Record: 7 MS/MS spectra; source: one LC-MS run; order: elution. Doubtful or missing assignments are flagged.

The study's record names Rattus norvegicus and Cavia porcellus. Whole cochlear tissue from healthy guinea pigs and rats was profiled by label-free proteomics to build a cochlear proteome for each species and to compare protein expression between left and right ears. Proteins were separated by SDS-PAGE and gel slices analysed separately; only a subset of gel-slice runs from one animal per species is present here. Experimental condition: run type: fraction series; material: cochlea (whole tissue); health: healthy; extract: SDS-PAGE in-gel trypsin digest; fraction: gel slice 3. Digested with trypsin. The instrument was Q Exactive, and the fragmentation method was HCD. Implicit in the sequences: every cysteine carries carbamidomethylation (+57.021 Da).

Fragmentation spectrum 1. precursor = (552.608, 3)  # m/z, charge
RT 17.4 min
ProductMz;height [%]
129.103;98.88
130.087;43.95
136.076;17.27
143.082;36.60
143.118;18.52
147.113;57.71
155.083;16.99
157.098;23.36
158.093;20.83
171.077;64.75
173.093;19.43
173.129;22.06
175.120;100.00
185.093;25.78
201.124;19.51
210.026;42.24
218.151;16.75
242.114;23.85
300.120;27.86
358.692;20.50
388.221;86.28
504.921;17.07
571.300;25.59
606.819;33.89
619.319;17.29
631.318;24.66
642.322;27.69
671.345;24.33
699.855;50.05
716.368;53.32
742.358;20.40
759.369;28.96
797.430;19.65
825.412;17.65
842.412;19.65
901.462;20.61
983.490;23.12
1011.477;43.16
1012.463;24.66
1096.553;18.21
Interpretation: unknown

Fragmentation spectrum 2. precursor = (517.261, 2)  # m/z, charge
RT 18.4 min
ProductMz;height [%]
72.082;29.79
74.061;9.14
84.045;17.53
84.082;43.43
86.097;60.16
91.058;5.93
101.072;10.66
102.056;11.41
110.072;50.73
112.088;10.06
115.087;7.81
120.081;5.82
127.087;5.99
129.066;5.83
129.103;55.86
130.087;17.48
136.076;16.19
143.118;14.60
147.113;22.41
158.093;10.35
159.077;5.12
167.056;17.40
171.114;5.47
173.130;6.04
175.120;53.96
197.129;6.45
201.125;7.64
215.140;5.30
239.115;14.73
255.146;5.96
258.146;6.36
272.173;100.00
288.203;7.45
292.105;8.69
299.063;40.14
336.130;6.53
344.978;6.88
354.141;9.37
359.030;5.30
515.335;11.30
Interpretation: HTDPVPDPR (0.30)
Peak assignments:
| m/z | ion |
|---|---|
| 72.082 | immonium V |
| 74.061 | immonium T |
| 110.072 | immonium H |
| 112.088 | immonium R-NH3 |
| 158.093 | y_1-NH3 |
| 175.120 | y_1 |
| 239.115 | b_2 |
| 255.146 | y_2-NH3 |
| 272.173 | y_2 |
| 336.130 | b_3-H2O |
| 354.141 | b_3 |

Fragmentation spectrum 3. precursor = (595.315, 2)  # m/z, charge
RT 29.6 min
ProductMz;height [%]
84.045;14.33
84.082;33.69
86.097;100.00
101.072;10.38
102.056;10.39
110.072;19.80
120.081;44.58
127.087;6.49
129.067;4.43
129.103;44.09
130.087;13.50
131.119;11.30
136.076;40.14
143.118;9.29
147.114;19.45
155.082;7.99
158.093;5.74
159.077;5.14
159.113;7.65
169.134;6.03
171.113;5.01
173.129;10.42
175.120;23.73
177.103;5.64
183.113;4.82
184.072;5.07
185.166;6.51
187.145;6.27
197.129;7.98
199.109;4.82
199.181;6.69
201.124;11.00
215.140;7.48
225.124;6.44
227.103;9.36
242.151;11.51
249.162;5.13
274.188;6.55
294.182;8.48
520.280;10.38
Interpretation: LQIEGEPEFK (0.50)
Peak assignments:
| m/z | ion |
|---|---|
| 84.045 | immonium E-H2O |
| 84.082 | immonium K-NH3 |
| 86.097 | immonium L/I |
| 101.072 | immonium Q |
| 102.056 | immonium E |
| 120.081 | immonium F |
| 129.103 | y_1-H2O |
| 130.087 | y_1-NH3 |
| 147.114 | y_1 |
| 225.124 | b_2-NH3 |
| 242.151 | b_2 |
| 294.182 | y_2 |
| 520.280 | y_4 |

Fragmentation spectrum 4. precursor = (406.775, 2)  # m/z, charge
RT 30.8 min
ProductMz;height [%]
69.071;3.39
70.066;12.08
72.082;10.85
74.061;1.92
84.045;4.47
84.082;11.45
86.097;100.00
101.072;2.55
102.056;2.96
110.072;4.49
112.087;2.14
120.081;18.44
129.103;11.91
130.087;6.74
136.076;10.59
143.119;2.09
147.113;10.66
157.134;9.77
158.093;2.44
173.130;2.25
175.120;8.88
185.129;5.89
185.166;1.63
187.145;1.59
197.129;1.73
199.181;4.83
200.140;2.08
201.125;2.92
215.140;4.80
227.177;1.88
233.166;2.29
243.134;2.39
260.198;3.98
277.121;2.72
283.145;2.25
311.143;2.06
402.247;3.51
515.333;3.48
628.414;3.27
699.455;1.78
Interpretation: LALLQVR (0.80)
Peak assignments:
| m/z | ion |
|---|---|
| 72.082 | immonium V |
| 84.045 | immonium Q-NH3 |
| 86.097 | immonium L/I |
| 101.072 | immonium Q |
| 112.087 | immonium R-NH3 |
| 157.134 | a_2 |
| 158.093 | y_1-NH3 |
| 175.120 | y_1 |
| 185.129 | b_2 |
| 199.181 | int(LL-CO) |
| 227.177 | int(LL) |
| 402.247 | y_3 |
| 515.333 | y_4 |
| 628.414 | y_5 |
| 699.455 | y_6 |

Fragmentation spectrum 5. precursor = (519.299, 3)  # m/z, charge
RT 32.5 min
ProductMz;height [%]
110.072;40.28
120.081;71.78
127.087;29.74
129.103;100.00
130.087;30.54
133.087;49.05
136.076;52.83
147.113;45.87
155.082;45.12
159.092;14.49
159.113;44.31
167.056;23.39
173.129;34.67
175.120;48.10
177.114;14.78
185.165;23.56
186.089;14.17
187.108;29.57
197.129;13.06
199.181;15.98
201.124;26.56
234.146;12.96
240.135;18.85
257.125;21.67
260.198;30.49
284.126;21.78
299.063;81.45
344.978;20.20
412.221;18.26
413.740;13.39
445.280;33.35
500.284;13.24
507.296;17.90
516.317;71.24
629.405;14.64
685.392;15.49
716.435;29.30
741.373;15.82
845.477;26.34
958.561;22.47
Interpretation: unidentified

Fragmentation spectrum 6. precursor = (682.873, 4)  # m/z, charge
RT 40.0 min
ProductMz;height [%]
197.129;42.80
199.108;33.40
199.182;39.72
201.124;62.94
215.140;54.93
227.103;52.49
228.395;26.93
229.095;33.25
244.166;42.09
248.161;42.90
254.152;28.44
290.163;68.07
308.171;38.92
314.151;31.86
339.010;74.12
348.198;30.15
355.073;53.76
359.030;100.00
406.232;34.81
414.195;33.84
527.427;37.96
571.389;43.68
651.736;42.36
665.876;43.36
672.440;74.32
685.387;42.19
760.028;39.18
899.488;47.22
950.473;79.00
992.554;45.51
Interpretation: not identified

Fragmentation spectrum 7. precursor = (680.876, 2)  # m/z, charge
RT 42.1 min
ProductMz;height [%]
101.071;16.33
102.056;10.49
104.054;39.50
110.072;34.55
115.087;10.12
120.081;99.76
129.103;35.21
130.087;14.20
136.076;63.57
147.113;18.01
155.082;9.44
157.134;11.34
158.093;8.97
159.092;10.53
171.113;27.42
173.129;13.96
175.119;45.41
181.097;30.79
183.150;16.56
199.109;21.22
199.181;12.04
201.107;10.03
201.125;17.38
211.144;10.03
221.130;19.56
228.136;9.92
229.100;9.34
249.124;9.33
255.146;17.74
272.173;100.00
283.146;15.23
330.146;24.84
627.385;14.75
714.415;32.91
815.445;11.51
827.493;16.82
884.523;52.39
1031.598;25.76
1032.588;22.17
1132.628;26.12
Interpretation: none found